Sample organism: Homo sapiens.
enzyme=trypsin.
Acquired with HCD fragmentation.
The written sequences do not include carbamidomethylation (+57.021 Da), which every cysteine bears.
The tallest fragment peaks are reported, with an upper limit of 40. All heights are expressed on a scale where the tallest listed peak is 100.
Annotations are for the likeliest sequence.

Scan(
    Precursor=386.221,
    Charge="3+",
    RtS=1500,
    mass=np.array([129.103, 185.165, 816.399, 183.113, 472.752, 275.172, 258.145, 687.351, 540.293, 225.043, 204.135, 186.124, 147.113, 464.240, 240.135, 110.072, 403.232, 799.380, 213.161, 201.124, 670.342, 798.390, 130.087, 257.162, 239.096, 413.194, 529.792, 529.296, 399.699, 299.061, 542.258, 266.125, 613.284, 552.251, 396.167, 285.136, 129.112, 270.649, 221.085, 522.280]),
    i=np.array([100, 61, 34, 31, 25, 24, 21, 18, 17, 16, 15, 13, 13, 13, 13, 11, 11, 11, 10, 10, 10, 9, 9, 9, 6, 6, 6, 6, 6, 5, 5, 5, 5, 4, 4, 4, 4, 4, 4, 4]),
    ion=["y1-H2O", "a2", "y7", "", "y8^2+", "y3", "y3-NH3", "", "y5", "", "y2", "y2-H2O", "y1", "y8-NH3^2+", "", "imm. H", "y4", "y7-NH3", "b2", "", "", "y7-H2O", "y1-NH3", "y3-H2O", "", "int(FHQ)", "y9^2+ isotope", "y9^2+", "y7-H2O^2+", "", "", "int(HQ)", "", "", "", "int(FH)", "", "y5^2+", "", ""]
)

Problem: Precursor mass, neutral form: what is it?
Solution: It comes to 1155.641 Da, via (m/z − 1.00728) × 3.

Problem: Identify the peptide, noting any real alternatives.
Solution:
  VLKEFHQAGK, 0.99

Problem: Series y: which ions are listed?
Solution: y1, y2, y3, y4, y5, y7, y8 and y9.

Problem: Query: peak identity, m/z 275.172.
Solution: m/z 275.172 is due to y3, that is, the last 3 residues (AGK), charge 1+.

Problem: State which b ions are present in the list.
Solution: b2.